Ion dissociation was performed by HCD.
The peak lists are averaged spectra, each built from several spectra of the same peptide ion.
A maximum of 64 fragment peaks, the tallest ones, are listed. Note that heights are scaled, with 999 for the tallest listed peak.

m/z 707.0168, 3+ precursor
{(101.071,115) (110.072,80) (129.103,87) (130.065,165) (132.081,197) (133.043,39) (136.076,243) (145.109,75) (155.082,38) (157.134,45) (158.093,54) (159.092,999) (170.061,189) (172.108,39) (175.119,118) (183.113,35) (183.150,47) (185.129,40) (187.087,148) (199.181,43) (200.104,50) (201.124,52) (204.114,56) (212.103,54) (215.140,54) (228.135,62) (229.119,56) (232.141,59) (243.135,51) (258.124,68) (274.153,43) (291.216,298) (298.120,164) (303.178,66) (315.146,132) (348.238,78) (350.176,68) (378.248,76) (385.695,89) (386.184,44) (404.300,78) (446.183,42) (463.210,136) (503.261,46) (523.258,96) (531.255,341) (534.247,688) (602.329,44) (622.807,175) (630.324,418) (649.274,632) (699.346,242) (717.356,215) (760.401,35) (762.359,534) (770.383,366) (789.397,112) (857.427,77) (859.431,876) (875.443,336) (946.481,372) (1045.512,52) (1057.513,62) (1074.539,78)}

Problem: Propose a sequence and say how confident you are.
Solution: (+144.10)-EQEVSAAWQALLDAC(+57.02)AGR - 0.99

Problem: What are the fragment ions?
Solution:
mz,ion
175.119,y1 +R
232.141,y2 +G
303.178,y3 +A
463.210,y4 +C(+57.02)
534.247,y5 +A
649.274,y6 +D
762.359,y7 +L
875.443,y8 +L
946.481,y9 +A
1074.539,y10 +Q
274.153,b1 +(+144.10)-E
531.255,b3 +QE
630.324,b4 +V
717.356,b5 +S
859.431,b7 +AA
1045.512,b8 +W
158.093,y1-17
446.183,y4-17
857.427,y8-18
1057.513,y10-17
699.346,b5-18
770.383,b6-18
503.261,a3
602.329,a4
157.134,int AL-28
172.108,int QA-28
185.129,int AL
200.104,int QA
201.124,int EV-28
229.119,int EV
258.124,int AW
315.146,int WQ
386.184,int AWQ
101.071,Q immonium
133.043,C(cam) immonium
159.092,W immonium
145.109,tag ion

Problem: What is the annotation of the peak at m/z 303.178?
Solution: The signal at m/z 303.178 corresponds to y3, namely the last 3 residues (AGR), charge 1+.